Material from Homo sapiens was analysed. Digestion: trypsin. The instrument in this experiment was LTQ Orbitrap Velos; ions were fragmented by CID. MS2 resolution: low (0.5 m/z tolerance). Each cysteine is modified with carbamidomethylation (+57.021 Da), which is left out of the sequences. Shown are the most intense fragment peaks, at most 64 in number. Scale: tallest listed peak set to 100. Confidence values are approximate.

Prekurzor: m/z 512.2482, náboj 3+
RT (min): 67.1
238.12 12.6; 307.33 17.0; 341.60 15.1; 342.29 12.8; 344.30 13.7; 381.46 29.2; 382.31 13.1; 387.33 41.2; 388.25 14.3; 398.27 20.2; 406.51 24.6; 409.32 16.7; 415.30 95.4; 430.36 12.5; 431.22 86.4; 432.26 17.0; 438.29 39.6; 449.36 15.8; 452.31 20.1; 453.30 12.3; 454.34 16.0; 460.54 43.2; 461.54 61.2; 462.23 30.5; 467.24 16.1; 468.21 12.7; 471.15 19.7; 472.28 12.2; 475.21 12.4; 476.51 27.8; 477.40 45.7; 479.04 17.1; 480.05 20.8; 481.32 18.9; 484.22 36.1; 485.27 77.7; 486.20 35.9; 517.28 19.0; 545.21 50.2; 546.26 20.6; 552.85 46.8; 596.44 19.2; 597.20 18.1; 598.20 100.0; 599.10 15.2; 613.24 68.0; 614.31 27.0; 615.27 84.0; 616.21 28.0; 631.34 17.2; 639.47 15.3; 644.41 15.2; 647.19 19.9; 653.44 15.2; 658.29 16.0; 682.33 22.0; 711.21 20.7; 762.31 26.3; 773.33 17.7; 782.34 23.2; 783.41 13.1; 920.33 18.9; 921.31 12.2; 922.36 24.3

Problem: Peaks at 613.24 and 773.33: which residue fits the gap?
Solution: The gap comes to 160.09. The residue that fits is cysteine (C) with carbamidomethylation, residue mass 160.03.

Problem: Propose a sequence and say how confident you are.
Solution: HAYLQCM(ox)LASYR(+6) (confidence 0.99)

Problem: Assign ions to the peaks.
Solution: 307.33 is b5++; 387.33 is b6++; 431.22 is y3+; 432.26 is y3+ iso1; 460.54 is b7++; 461.54 is y7++; 485.27 is b4+; 552.85 is b9++; 596.44 is b10++; 613.24 is b5+; 614.31 is b5+ iso1; 615.27 is y5+; 616.21 is y5+ iso1; 762.31 is y6+; 773.33 is b6+; 920.33 is b7+; 921.31 is b7+ iso1; 922.36 is y7+

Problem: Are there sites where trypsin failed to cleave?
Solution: No site was missed.